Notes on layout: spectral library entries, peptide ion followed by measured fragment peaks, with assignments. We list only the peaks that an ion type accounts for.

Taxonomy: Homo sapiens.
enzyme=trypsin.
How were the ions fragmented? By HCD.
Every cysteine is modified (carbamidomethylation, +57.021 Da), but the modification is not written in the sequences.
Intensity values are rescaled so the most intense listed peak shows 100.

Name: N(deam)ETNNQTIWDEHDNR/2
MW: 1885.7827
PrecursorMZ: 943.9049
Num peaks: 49
175.1212 8 y1+
216.1004 7 internal TN
217.0846 6 a2+
243.1109 4 internal NQ
245.0796 14 b2+
272.1375 6 y2-NH3+
289.1652 63 y2+
328.1181 6 b3-H2O+
330.1433 3 internal TNN
346.1279 8 b3+
404.1929 17 y3+
442.1603 8 b4-H2O+
458.2056 7 internal TNNQ
460.1714 5 b4+
524.2224 4 y4-NH3+
541.2531 33 y4+
557.1915 10 b5-NH3+
574.2192 8 b5+
652.2899 7 y5-H2O+
653.2761 4 y5-NH3+
670.2981 47 y5+
684.2611 3 b6-H2O+
685.2500 11 b6-NH3+
702.2770 8 b6+
767.3137 4 y6-H2O+
768.2924 14 y6-NH3+
771.3475 4 y12++
785.3254 54 y6+
803.3224 6 b7+
821.8743 6 y13++
822.3808 7 y13++ M+1
886.3913 3 y14++
886.8888 4 y14++ M+1
898.4004 10 b8-H2O+
899.3915 7 b8-NH3+
916.4089 4 b8+
934.9001 5 parent-H2O++
935.3987 17 parent-NH3++
953.3947 4 y7-H2O+
954.3863 6 y7-NH3+
971.4081 100 y7+
1067.4673 3 y8-NH3+
1084.4908 41 y8+
1168.5173 3 y9-NH3+
1185.5431 47 y9+
1296.5798 8 y10-NH3+
1313.6002 10 y10+
1427.6499 10 y11+
1598.6527 5 b13+
Certainty: high, 99%

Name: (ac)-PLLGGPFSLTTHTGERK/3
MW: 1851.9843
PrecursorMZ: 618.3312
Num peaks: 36
110.0711 8 Imm-H
112.0756 100 a1+
120.0807 7 Imm-F
129.1021 5 y1-H2O+
147.1125 8 y1+
201.1246 4 internal SL
212.1028 3 internal GGP
225.1599 60 a2+
235.1447 15 b2-H2O+
253.1546 68 b2+
303.2153 3 y2+
359.1726 4 internal GGPF
366.2399 8 b3+
423.2611 6 b4+
480.2833 7 b5+
489.2814 6 y4+
565.3019 5 y10++
590.3270 13 y5+
612.3278 5 parent-H2O+++
678.8506 3 y12-NH3++
687.3635 21 y12++
706.8671 4 y13-H2O++
715.8705 21 y13++
727.3804 15 y6+
735.3845 16 y14-H2O++
744.3842 69 y14++
791.9281 5 y15-H2O++
792.4238 7 y15-H2O++ M+1
800.9272 74 y15++
811.4377 5 b8+
828.4335 20 y7+
848.4628 4 y16-H2O++
857.4678 32 y16++
929.4874 18 y8+
1042.5734 8 y9+
1129.5885 10 y10+
Certainty: fairly high, 90%